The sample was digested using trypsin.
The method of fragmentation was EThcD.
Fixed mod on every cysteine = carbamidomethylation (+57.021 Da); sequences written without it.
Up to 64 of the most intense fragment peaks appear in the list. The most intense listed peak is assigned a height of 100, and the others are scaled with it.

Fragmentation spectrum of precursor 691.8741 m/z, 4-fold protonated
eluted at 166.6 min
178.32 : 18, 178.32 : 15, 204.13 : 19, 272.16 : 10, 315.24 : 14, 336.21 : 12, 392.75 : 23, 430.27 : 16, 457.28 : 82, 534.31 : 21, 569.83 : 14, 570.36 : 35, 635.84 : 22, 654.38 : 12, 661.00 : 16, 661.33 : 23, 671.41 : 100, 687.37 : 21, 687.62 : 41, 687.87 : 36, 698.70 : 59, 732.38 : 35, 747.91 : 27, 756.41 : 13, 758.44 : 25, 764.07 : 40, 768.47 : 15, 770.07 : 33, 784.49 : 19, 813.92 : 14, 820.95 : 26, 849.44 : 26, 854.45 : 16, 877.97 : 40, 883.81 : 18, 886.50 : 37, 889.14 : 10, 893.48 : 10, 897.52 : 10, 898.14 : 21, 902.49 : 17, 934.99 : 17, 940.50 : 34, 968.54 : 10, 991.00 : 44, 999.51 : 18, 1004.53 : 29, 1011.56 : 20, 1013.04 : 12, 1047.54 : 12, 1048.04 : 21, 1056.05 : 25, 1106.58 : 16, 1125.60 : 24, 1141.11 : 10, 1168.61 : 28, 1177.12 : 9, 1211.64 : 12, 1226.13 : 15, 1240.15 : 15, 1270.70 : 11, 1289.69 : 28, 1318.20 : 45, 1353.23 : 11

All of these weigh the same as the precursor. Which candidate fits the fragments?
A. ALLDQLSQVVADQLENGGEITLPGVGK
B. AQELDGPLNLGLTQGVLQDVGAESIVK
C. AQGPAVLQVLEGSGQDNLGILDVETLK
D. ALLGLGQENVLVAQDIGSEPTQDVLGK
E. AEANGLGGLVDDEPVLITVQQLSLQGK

ALLDQLSQVVADQLENGGEITLPGVGK, labeled A.

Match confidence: high, 99%
Fragment assignments: 204.13 y2; 315.24 c3; 336.21 y7^2+; 392.75 y8^2+; 430.27 c4; 457.28 y5; 570.36 y6; 635.84 y13^2+; 654.38 b6; 671.41 y7; 687.37 prec-H2O^4+; 687.62 prec-NH3^4+; 687.87 prec-NH3^4+ M+1; 756.41 y15^2+; 758.44 c7; 768.47 z8; 784.49 y8; 813.92 y16^2+; 849.44 y17^2+; 886.50 c8; 897.52 z9; 940.50 z19^2+; 968.54 b9; 1004.53 z20^2+; 1011.56 z11; 1047.54 y21-NH3^2+; 1048.04 z21^2+; 1056.05 y21^2+; 1125.60 z12; 1168.61 z23^2+; 1226.13 z24^2+; 1270.70 c12